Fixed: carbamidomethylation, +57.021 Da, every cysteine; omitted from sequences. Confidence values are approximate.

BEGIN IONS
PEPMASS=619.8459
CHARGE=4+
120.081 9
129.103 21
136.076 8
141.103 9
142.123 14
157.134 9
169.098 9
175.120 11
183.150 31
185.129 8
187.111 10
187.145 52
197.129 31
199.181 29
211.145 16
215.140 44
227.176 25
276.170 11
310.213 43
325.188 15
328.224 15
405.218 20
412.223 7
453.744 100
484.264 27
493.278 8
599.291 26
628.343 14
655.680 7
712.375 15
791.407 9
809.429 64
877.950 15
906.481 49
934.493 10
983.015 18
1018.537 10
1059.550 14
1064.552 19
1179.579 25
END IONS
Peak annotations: y1 +R = 175.120; y2 +T = 276.170; y4 +AH = 484.264; y5 +D = 599.291; y6 +I = 712.375; y7 +P = 809.429; y7^2 = 405.218; y8 +P = 906.481; y8^2 = 453.744; y10 +GT = 1064.552; y11 +D = 1179.579; y16^2 = 877.950; y17^2 +L = 934.493; y18^2 +P = 983.015; y18^3 = 655.680; y19^2 +A = 1018.537; b2 +LT = 215.140; b3 +L = 328.224; b2-H2O = 197.129; b3-H2O = 310.213; a2 = 187.145; int AP-CO = 141.103; int LA-CO = 157.134; int AP = 169.098; int PL-CO = 183.150; int LA = 185.129; int LL-CO = 199.181; int PL = 211.145; int LL = 227.176; int PLN = 325.188; int PLNS = 412.223; imm(F) = 120.081
Possible peptides:
#1 LTLLAPLNSVFKDGTPPIDAHTR | almost certain, 99%
Chemical formula: C112H182N30O33
Monoisotopic mass: 2475.3486 Da
Mass error: +2.4 ppm
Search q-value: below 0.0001
Source protein: Transforming growth factor-beta-induced protein ig-h3 (TGFBI, Q15582)
Order not fixed by the main ion series: L1-T2, N8-K12, G14-T15, A20-H21

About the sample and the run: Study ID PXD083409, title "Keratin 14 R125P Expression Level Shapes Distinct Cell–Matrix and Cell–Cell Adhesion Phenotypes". Organism(s): Homo sapiens. The digest was prepared with trypsin. The instrument in this experiment was Q Exactive HF.